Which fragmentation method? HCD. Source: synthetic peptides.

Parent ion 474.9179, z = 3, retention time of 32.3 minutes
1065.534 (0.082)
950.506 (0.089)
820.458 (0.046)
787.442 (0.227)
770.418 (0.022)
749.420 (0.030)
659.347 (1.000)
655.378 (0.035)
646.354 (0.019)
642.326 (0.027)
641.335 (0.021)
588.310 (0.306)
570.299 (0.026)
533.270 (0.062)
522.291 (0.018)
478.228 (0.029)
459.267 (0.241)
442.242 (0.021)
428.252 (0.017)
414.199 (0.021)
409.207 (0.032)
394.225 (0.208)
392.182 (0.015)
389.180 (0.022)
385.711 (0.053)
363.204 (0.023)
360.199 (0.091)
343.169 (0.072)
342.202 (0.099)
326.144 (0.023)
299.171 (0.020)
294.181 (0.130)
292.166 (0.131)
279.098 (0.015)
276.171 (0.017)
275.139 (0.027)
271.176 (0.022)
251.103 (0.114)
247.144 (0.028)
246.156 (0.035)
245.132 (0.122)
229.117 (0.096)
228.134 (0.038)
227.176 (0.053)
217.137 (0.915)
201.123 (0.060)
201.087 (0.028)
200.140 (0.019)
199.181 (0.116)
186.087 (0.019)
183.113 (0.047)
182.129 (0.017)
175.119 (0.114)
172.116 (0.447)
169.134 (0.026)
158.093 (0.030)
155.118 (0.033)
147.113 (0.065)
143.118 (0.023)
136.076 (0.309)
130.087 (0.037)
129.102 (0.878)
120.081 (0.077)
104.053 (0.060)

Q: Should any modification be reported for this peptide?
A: No, none to report.

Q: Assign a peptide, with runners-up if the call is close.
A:
1) MLLDYKAEVNAR | confident

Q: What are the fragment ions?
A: 104.053 -> imm M, 136.076 -> imm Y, 158.093 -> y1-NH3, 175.119 -> y1, 186.087 -> NA internal, 199.181 -> LL-CO internal, 200.140 -> KA internal, 201.087 -> AE internal, 201.123 -> LD-CO internal, 217.137 -> a2, 227.176 -> LL internal, 229.117 -> LD internal, 245.132 -> b2, 246.156 -> y2, 251.103 -> DY-CO internal, 279.098 -> DY internal, 292.166 -> YK internal, 342.202 -> LLD internal, 343.169 -> y3-NH3, 360.199 -> y3, 363.204 -> YKA internal, 385.711 -> y7-NH3++, 392.182 -> LDY internal, 394.225 -> y7++, 414.199 -> AEVN internal, 428.252 -> KAEV internal, 442.242 -> y4-NH3, 459.267 -> y4, 478.228 -> DYKA internal, 533.270 -> y9++, 570.299 -> y5-H2O, 588.310 -> y5, 641.335 -> y6-H2O, 642.326 -> y6-NH3, 646.354 -> y11++, 659.347 -> y6, 770.418 -> y7-NH3, 787.442 -> y7, 950.506 -> y8, 1065.534 -> y9

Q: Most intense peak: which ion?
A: m/z: 659.347 | Ion: y6 | Description: the last 6 residues (AEVNAR), charge 1+